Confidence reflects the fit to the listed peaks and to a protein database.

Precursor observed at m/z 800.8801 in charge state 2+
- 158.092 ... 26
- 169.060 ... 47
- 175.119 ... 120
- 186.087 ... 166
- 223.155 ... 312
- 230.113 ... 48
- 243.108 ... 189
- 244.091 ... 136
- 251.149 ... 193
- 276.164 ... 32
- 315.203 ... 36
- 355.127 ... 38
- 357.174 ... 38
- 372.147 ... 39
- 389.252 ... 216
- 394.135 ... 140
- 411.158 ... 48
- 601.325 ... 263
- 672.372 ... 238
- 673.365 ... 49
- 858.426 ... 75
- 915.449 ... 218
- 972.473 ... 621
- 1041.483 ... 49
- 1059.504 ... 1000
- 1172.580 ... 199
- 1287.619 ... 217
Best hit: GQGADLSGGGEAPDLTR (confidence 99%)
Formula: C64H105N21O27; Calculated mass: 1599.7489 Da; Precursor error: -2.0 ppm; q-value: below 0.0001; Protein: Cytochrome c family protein (SPO1127, Q5LUC7); Measured neutral mass: 1599.746 Da
Explained peaks:
- 158.092 ... 26 (a2)
- 169.060 ... 47 (b2-NH3)
- 175.119 ... 120 (y1)
- 186.087 ... 166 (b2)
- 223.155 ... 312 (unassigned)
- 230.113 ... 48 (unassigned)
- 243.108 ... 189 (b3)
- 244.091 ... 136 (GAD internal)
- 251.149 ... 193 (unassigned)
- 276.164 ... 32 (y2)
- 315.203 ... 36 (unassigned)
- 355.127 ... 38 (unassigned)
- 357.174 ... 38 (GADL internal)
- 372.147 ... 39 (unassigned)
- 389.252 ... 216 (y3)
- 394.135 ... 140 (unassigned)
- 411.158 ... 48 (b5-H2O)
- 601.325 ... 263 (y5)
- 672.372 ... 238 (y6)
- 673.365 ... 49 (unassigned)
- 858.426 ... 75 (y8)
- 915.449 ... 218 (y9)
- 972.473 ... 621 (y10)
- 1041.483 ... 49 (y11-H2O)
- 1059.504 ... 1000 (y11)
- 1172.580 ... 199 (y12)
- 1287.619 ... 217 (y13)

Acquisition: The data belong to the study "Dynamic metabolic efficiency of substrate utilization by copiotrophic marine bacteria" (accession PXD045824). Organisms in this study: Alteromonas macleodii and Ruegeria pomeroyi DSS-3. Sample details: strain: DSS-3; material: cells; medium: acetate. Proteins were subjected to digestion with trypsin. Measurements were performed with Orbitrap Fusion as the instrument.